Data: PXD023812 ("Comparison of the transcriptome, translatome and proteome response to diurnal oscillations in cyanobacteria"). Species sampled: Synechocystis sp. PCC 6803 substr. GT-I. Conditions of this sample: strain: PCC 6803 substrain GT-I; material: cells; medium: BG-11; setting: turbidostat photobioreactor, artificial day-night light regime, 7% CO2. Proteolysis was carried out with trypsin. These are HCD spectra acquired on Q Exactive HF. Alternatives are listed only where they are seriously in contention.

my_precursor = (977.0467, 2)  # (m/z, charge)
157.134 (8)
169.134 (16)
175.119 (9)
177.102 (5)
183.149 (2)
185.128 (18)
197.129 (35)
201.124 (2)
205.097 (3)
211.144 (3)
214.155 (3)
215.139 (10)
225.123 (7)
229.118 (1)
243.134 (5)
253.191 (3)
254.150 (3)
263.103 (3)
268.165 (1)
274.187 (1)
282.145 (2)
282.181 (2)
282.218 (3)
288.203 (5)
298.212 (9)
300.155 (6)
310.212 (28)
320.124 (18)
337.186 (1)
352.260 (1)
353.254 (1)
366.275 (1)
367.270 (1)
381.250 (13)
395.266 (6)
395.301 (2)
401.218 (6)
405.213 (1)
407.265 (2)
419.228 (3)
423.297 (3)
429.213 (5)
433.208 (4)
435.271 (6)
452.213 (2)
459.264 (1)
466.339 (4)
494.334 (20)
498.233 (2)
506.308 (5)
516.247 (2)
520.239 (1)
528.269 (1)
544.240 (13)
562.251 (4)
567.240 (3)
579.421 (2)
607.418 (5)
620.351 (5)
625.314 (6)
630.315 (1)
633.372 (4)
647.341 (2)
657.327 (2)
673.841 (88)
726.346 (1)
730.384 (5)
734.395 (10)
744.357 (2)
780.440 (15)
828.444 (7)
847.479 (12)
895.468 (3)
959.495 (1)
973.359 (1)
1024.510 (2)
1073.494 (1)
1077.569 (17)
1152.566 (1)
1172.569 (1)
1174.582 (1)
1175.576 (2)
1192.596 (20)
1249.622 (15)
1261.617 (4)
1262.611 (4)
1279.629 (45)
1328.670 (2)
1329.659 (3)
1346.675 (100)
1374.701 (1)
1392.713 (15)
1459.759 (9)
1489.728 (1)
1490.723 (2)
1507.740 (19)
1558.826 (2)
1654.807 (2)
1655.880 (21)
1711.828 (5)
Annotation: y1+ = 175.119, y2+ = 274.187, y5+ = 633.372, y6+ = 780.440, y7+ = 895.468, y8+ = 1024.510, y9+ = 1152.566, y10+ = 1249.622, y10++ = 625.314, y11+ = 1346.675, y11++ = 673.841, y12+ = 1459.759, y12++ = 730.384, y13+ = 1558.826, y14+ = 1655.880, y14++ = 828.444, b2+ = 185.128, b3+ = 298.212, b4+ = 395.266, b5+ = 494.334, b6+ = 607.418, y11-H2O+ = 1328.670, y11-NH3+ = 1329.659, a2+ = 157.134, a4+ = 367.270, a5+ = 466.339, a6+ = 579.421, int(PV-CO) = 169.134, int(IP-CO) = 183.149, int(PV) = 197.129, int(IP) = 211.144, int(DF) = 263.103, int(IPV) = 310.212, int(PVLP) = 407.265, int(IIPV) = 423.297, int(PPQE) = 452.213, int(PYVV) = 459.264, int(PPQED) = 567.240
Top hit: AIIPVLPPQEDFPYVVR
Confidence in the match: 99%
Mods: none; Mass error: +0.9 ppm; Share of listed intensity explained: 58%; Backbone bonds with an ion: 13 of 16; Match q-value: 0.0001; Protein match: Polyribonucleotide nucleotidyltransferase (pnp, P72659); Neutral mass: 1952.079 Da; Order taken from the database: A1-I2, P13-V15